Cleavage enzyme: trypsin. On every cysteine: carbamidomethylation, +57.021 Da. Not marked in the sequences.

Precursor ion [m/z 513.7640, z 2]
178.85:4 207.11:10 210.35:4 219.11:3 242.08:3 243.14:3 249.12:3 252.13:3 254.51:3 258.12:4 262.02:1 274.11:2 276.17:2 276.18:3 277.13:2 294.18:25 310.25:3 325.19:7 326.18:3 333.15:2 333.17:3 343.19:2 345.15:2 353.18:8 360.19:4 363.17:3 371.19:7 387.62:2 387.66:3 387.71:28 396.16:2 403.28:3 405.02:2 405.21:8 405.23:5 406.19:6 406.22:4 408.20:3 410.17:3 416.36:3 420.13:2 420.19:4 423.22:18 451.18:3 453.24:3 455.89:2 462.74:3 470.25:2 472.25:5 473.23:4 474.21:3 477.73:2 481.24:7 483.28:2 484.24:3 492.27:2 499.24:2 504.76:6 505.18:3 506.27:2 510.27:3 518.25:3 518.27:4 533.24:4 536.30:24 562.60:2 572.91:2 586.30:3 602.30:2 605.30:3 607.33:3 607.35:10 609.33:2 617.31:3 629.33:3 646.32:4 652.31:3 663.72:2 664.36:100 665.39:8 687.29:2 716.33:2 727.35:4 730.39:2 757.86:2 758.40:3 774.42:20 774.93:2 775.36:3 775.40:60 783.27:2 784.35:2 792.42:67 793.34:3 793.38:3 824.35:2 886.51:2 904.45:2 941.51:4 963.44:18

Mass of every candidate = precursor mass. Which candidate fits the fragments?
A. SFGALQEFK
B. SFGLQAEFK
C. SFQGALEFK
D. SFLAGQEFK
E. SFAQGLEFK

The answer is C.

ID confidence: 99%
Assignments:
a2: 207.11
internal-LE: 243.14
y2-18: 276.17
y2: 294.18
b3-18: 345.15
b3: 363.17
internal-GALE: 371.19
y7-18^2: 387.71
y3-17: 406.19
b4: 420.19
y3: 423.22
y8^2: 470.25
precursor-18^2: 504.76
y4: 536.30
b6-18: 586.30
y5: 607.35
y6: 664.36
b7-17: 716.33
y7-18: 774.42
y7-17: 775.40
y7: 792.42